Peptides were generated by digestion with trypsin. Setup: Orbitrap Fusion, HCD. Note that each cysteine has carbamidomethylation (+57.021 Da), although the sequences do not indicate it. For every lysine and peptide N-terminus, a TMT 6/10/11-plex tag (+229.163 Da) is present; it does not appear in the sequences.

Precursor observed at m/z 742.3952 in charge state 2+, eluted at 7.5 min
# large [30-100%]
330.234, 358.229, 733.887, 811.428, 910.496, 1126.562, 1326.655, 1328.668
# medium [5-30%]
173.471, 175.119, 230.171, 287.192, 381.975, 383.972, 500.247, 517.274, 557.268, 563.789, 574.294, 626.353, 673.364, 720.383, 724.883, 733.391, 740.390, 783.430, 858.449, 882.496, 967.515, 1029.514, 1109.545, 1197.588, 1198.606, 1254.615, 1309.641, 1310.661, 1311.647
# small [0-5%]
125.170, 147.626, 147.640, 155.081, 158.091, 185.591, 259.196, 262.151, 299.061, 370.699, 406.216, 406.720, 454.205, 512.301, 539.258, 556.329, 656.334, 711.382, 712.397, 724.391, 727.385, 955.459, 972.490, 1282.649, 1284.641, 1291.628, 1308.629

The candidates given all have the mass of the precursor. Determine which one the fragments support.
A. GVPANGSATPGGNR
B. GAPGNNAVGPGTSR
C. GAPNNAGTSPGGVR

The answer is GAPGNNAVGPGTSR, option B.

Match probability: 99%
Marked peaks: 155.081 is int PG, 158.091 is y1-NH3, 175.119 is y1, 230.171 is cleaved tag, 259.196 is a1, 262.151 is y2, 287.192 is b1, 330.234 is a2, 358.229 is b2, 454.205 is int PGNNA, 500.247 is y5-NH3, 512.301 is b4, 517.274 is y5, 557.268 is y6-NH3, 563.789 is y12(2+), 574.294 is y6, 626.353 is b5, 656.334 is y7-NH3, 673.364 is y7, 712.397 is a6, 733.391 is precursor-H2O(2+), 733.887 is precursor-NH3(2+), 740.390 is b6, 783.430 is a7, 811.428 is b7, 858.449 is y9, 882.496 is a8, 910.496 is b8, 955.459 is y10-NH3, 967.515 is b9, 972.490 is y10, 1029.514 is y11, 1109.545 is y12-NH3, 1126.562 is y12, 1197.588 is y13